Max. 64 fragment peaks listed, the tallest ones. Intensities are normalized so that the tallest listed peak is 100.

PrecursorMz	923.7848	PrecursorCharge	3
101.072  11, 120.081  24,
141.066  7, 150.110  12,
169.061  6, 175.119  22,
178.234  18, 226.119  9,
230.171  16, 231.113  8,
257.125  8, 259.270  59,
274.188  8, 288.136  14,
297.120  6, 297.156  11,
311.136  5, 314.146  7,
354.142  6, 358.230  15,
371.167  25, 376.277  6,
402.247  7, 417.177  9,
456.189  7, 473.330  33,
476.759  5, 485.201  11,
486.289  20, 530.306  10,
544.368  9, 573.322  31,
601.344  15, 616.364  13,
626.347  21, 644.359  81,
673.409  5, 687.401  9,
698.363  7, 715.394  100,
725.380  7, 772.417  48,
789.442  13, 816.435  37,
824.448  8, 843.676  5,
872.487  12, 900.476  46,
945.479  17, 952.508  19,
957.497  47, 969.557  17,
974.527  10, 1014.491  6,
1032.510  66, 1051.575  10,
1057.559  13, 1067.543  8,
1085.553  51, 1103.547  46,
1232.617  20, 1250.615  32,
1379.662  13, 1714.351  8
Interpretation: (tmt)-QQSAAGQGQFGTEFASETNAQQVR 0.99
Elemental formula: C113[13C]4H182N35[15N]O42 | Error: +0.3 ppm | Matched intensity: 73% | Backbone bonds with an ion: 21 of 23 | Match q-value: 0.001 | Species: Bacillus subtilis | Precursor neutral mass: 2768.333 Da | Peptide ends: one end was not made by the enzyme | Residues whose order the peaks leave open: G11-T12, T18-N19
Assignments:
immonium Q	101.072
immonium F	120.081
y1	175.119
tag ion	230.171
internal QQ	257.125
y2	274.188
internal QGQ	314.146
b1	358.230
internal GQGQ	371.167
y3	402.247
b2	486.289
y4	530.306
b3	573.322
y5	601.344
a4	616.364
b4-18	626.347
b4	644.359
a5	687.401
b5-17	698.363
b5	715.394
b6	772.417
y7	816.435
a7	872.487
b7	900.476
y8	945.479
b8	957.497
y9-18	1014.491
y9	1032.510
a9	1057.559
b9-18	1067.543
b9	1085.553
y10	1103.547
b10	1232.617
y11	1250.615
y12	1379.662

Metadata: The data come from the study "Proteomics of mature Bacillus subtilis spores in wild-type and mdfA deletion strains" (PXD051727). In terms of species, the sample is from Bacillus subtilis PY79. The sample: strain: PY79; material: mature spores; extract: high pH reversed-phase peptide fraction; fraction: 3. Peptides were generated by digestion with trypsin. MS instrument: Orbitrap Fusion.